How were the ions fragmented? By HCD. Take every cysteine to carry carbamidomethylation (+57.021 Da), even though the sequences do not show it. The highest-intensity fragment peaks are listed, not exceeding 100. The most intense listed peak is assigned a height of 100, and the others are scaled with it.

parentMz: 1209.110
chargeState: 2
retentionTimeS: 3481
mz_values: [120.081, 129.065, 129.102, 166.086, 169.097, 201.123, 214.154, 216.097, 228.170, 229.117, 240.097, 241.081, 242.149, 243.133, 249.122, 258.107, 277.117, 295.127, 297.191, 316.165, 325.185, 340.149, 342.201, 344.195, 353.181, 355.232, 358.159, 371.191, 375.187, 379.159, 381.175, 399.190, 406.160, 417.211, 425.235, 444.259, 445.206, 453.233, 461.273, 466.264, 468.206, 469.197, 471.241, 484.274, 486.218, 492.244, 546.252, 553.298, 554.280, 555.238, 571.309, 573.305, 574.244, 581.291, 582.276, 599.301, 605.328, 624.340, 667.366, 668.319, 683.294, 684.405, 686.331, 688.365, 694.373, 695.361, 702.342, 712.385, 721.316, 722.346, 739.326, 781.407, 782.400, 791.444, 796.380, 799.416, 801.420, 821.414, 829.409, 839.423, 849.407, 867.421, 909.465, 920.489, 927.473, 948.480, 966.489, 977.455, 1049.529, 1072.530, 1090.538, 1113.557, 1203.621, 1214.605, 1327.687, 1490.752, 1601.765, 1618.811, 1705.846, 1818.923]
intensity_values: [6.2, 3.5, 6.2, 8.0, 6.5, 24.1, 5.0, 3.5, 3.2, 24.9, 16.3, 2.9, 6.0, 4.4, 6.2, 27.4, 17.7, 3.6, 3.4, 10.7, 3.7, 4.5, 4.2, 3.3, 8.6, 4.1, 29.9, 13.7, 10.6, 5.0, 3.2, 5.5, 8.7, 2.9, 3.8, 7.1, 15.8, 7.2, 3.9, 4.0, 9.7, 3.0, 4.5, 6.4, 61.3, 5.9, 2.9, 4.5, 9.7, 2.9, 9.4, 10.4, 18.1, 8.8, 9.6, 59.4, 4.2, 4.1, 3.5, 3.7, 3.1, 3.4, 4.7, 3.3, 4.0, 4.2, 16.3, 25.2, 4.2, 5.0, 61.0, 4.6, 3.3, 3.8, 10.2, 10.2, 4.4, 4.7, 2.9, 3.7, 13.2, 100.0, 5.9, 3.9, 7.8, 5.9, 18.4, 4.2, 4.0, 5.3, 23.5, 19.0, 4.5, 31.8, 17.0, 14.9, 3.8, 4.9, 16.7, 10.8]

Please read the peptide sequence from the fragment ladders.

Precursor neutral mass is 2416.205 Da (m/z 1209.110, charge state 2+).

y series, C-terminal residue first, counted from water plus a proton (19.018):
y1 166.086: +147.068 = F
y2 295.127: +129.041 = E
y(n) 739.326: +444.199 = an unread stretch
y(n) 867.421: +128.095 = K
y(n) 966.489: +99.068 = V
y(n) 1113.557: +147.068 = F
y(n) 1214.605: +101.048 = T
y(n) 1327.687: +113.082 = L/I
y(n) 1490.752: +163.065 = Y
y(n) 1618.811: +128.059 = Q
y(n) 1705.846: +87.035 = S
y(n) 1818.923: +113.077 = L/I
From the final y ion to the full peptide (MH+): 598.29 = an unread stretch

Beginning at a proton (1.007), read the b ions from the N-terminus:
b2 229.117: +228.110 = a gap that could be D + L/I, or E + V, or M + P
b3 358.159: +129.042 = E
b4 486.218: +128.059 = Q
b5 599.301: +113.083 = L/I
b6 712.385: +113.084 = L/I
b7 799.416: +87.031 = S
b8 927.473: +128.057 = Q
b9 1090.538: +163.065 = Y
b10 1203.621: +113.083 = L/I

From these steps alone: [228.110]EQLLSQYLTFVK[444.199]EF. Any L could be I.

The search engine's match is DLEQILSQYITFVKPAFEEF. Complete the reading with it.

228.110 Da is DL, whose residues add up to 228.111.
444.199 Da is PAFE, whose residues add up to 444.201.
Calculated mass 2416.220 Da; observed 2416.205 Da.

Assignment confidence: secure, 99%
Matched peaks: 120.081 imm(F); 166.086 y1; 169.097 int(PA); 201.123 a2; 214.154 int(QI-CO); 216.097 int(SQ); 228.170 int(VK); 229.117 b2; 240.097 int(EQ-H2O); 242.149 int(QI); 243.133 int(LE); 249.122 int(TF); 258.107 int(EQ); 277.117 y2-H2O; 295.127 y2; 297.191 int(KPA); 316.165 int(PAF); 340.149 b3-H2O; 353.181 int(LEQ-H2O); 355.232 int(QIL); 358.159 b3; 371.191 int(LEQ); 379.159 int(SQY); 406.160 y3-H2O; 444.259 int(KPAF); 445.206 int(PAFE); 461.273 int(ITFV); 468.206 b4-H2O; 484.274 int(LEQI); 486.218 b4; 492.244 int(LSQY); 571.309 a5; 581.291 b5-H2O; 582.276 b5-NH3; 599.301 b5; 694.373 b6-H2O; 695.361 b6-NH3; 712.385 b6; 721.316 y6-H2O; 739.326 y6; 781.407 b7-H2O; 799.416 b7; 849.407 y7-H2O; 867.421 y7; 909.465 b8-H2O; 927.473 b8; 948.480 y8-H2O; 966.489 y8; 1072.530 b9-H2O; 1090.538 b9; 1113.557 y9; 1203.621 b10; 1214.605 y10; 1327.687 y11; 1490.752 y12; 1618.811 y13; 1705.846 y14; 1818.923 y15